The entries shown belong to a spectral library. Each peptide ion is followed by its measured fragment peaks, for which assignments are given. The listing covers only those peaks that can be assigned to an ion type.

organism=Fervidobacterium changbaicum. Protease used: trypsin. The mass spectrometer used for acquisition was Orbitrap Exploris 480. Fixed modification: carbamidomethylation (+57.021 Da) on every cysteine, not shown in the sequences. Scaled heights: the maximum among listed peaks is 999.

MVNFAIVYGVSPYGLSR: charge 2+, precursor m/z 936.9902
120.080 273 immonium F
175.119 178 y1
203.120 166 a2
231.115 163 b2
234.124 138 int. NF-CO
262.118 189 int. NF
333.155 365 int. NFA
345.159 426 b3
692.374 141 y6
779.403 432 y7
1098.552 999 y10
1197.624 958 y11
1310.718 514 y12
1381.754 394 y13
Confidence: near certain, 99%

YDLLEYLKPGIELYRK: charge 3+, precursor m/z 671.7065
129.102 537 y1-H2O
130.087 17 y1-NH3
136.076 538 immonium Y
147.113 28 y1
199.181 99 int. LL-CO
201.124 44 int. DL-CO
215.141 20 int. LE-CO
227.176 46 int. LL
229.118 42 int. DL
242.186 115 int. LK
243.134 124 int. LE
249.160 40 int. YL-CO
265.119 79 int. EY-CO
275.104 22 int. EY-H2O
277.156 21 int. YL
279.096 375 b2
293.113 132 int. EY
342.202 30 int. DLL
356.219 37 int. LLE
364.186 19 a3
392.182 172 b3
405.251 16 int. YLK
406.199 134 int. LEY
466.278 23 y3
471.247 31 int. DLLE
488.286 129 y8++
519.280 49 int. LLEY
552.329 114 y9++
579.362 45 y4
608.877 40 y10++
616.304 18 b5-H2O
634.313 24 b5
673.359 105 int. PGIELY
690.405 71 y11++
690.904 101 y11++ M+1
708.404 53 y5
745.920 58 y12-H2O++
754.925 114 y12++
802.469 16 y13-H2O++
811.470 83 y13++
811.969 105 y13++ M+1
868.014 36 y14++
868.510 54 y14++ M+1
878.511 66 y7
925.526 48 y15++
926.026 70 y15++ M+1
958.542 53 y8-NH3
975.561 999 y8
1103.658 105 y9
1216.743 39 y10
1217.739 40 y10 M+1
1379.808 26 y11
Confidence: near certain, 99%

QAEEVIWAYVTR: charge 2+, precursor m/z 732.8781
136.076 109 immonium Y
159.091 34 immonium W
172.108 167 a2
175.118 200 y1
182.092 230 b2-H2O
183.076 163 b2-NH3
183.113 41 int. VT-H2O
200.103 203 b2
201.124 92 int. VT
229.118 41 int. EV
241.082 212 int. EE-H2O
259.092 268 int. EE
276.166 82 y2
311.135 105 b3-H2O
312.116 204 b3-NH3
329.145 124 b3
330.130 53 int. AEE
358.158 58 int. EEV
375.231 49 y3
440.175 157 b4-H2O
441.162 394 b4-NH3
458.187 88 b4
538.293 146 y4
539.247 126 b5-H2O
540.230 130 b5-NH3
557.256 78 b5
609.332 339 y5
652.324 40 b6-H2O
723.869 243 precursor-H2O++
724.370 246 precursor-NH3++
795.412 999 y6
839.396 40 b7-NH3
908.497 891 y7
1007.568 400 y8
1119.595 44 y9-NH3
1136.608 290 y9
1265.655 388 y10
1336.679 82 y11
1337.692 93 y11 M+1
Confidence: near certain, 99%

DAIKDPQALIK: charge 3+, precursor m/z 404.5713
129.102 999 y1-H2O
130.087 150 y1-NH3
147.113 312 y1
159.077 470 a2
187.072 102 b2
242.187 54 y2-H2O
260.198 141 y2
263.134 27 b5-H2O++
326.705 27 y6-NH3++
373.281 41 y3
410.242 41 b4-H2O
444.318 86 y4
448.266 83 y8-NH3++
456.778 68 y8++
525.270 105 b5-H2O
543.279 67 b5
555.347 77 y5-NH3
669.433 176 y6
784.452 145 y7
Confidence: near certain, 99%